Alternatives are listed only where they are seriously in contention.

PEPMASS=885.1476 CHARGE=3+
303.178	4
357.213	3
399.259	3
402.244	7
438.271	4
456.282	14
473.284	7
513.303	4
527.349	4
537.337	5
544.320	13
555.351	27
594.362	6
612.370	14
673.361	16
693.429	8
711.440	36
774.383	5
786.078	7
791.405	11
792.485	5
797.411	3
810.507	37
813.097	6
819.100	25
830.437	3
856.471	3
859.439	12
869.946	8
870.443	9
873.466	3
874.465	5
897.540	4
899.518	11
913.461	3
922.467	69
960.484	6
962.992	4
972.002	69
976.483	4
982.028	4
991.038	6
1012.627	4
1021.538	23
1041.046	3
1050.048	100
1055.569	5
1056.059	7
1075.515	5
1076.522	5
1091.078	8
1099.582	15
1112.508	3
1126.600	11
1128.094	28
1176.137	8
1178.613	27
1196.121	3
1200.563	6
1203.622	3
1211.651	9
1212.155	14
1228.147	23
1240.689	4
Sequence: VVVTGVGVVSPLGNTAKDTWEAAVAGR, high, 99%
Formula: C117H193N33O37
Theoretical neutral mass: 2652.4235 Da
Share of listed intensity explained: 88%
Neutral mass: 2652.421 Da
Fragment assignments: 303.178 is y3, 357.213 is int(VVTG), 399.259 is b4, 402.244 is y4, 438.271 is b5-H2O, 456.282 is b5, 473.284 is y5, 537.337 is b6-H2O, 544.320 is y6, 555.351 is b6, 594.362 is b7-H2O, 612.370 is b7, 673.361 is y7, 693.429 is b8-H2O, 711.440 is b8, 786.078 is y24 3+, 810.507 is b9, 819.100 is y25 3+, 859.439 is y8, 869.946 is y17-H2O 2+, 870.443 is y17-NH3 2+, 897.540 is b10, 913.461 is y18-H2O 2+, 922.467 is y18 2+, 960.484 is y9, 962.992 is y19-H2O 2+, 972.002 is y19 2+, 982.028 is b20-H2O 2+, 991.038 is b20 2+, 1021.538 is y20 2+, 1041.046 is y21-H2O 2+, 1050.048 is y21 2+, 1055.569 is b21 2+, 1075.515 is y10, 1076.522 is y10 isotope, 1091.078 is b22 2+, 1099.582 is y22 2+, 1126.600 is b23 2+, 1128.094 is y23 2+, 1176.137 is b24 2+, 1178.613 is y24 2+, 1203.622 is y11, 1211.651 is b25 2+, 1212.155 is b25 2+ isotope, 1228.147 is y25 2+

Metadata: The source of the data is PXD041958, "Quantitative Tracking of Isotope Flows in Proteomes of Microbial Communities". Chemoautotrophic acid mine drainage biofilms grown in laboratory bioreactors with (15NH4)2SO4 as nitrogen source; whole-cell protein extract digested and analysed by LC-MS/MS on an LTQ Orbitrap Velos with Orbitrap MS2. Sample conditions: organism: acid mine drainage microbial community; material: biofilm; time: time point 0; setting: laboratory bioreactor, 40 °C, aerobic. enzyme=trypsin. The instrument was LTQ Orbitrap Velos, and the fragmentation method was CID.